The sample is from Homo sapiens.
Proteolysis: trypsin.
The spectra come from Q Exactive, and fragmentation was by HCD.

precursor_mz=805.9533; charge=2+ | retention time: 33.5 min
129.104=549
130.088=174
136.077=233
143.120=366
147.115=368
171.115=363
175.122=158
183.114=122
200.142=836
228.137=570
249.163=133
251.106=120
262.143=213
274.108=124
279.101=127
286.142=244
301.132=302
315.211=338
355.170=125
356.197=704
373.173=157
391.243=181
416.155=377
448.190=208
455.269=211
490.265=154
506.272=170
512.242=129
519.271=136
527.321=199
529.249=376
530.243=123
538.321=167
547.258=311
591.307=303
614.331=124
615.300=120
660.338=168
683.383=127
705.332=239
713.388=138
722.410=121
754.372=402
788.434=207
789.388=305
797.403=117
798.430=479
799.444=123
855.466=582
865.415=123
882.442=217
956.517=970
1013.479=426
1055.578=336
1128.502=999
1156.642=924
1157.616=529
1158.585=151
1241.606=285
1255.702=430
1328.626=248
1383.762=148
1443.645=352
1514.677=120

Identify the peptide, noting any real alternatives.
{"NIQVTVTGPSSPSPVK": 0.99}

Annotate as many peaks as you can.
| m/z | ion |
|---|---|
| 129.10 | y1-H2O+ |
| 130.09 | y1-NH3+ |
| 147.12 | y1+ |
| 200.14 | a2+ |
| 228.14 | b2+ |
| 356.20 | b3+ |
| 455.27 | b4+ |
| 527.32 | y5+ |
| 683.38 | y7-H2O+ |
| 798.43 | y8+ |
| 855.47 | y9+ |
| 956.52 | y10+ |
| 1055.58 | y11+ |
| 1156.64 | y12+ |
| 1255.70 | y13+ |
| 1383.76 | y14+ |